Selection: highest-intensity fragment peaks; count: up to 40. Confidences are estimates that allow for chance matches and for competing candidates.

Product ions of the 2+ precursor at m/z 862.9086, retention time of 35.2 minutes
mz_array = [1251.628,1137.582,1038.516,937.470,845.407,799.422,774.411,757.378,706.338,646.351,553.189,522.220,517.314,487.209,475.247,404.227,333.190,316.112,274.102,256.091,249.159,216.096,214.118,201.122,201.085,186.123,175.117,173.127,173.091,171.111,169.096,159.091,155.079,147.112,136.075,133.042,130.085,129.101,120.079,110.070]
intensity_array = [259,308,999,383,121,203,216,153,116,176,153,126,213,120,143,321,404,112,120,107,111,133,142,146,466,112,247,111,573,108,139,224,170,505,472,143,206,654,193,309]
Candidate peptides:
  AEDGTNVTYQELAWK (high, 99%)
Precursor mass error: -1.6 ppm
Intensity explained: 76%
Identified fragments: y1-H2O+ 129.101; y1-NH3+ 130.085; Imm-Y 136.075; y1+ 147.112; Imm-W 159.091; a2+ 173.091; internal-VT-CO 173.127; internal-NV-CO 186.123; b2+ 201.085; internal-VT 201.122; internal-NV 214.118; internal-TN 216.096; internal-DGT-H2O 256.091; internal-DGT 274.102; b3+ 316.112; y2+ 333.190; y3+ 404.227; y4+ 517.314; y5+ 646.351; y6-NH3+ 757.378; y6+ 774.411; y7+ 937.470; y8+ 1038.516; y9+ 1137.582; y10+ 1251.628

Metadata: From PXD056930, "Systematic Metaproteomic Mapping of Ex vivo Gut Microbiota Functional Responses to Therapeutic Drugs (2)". Sample conditions: organism: human gut metagenome; material: feces (ex vivo cultured gut microbiota). Protease: trypsin. Spectra were recorded on Orbitrap Exploris 480 using HCD fragmentation.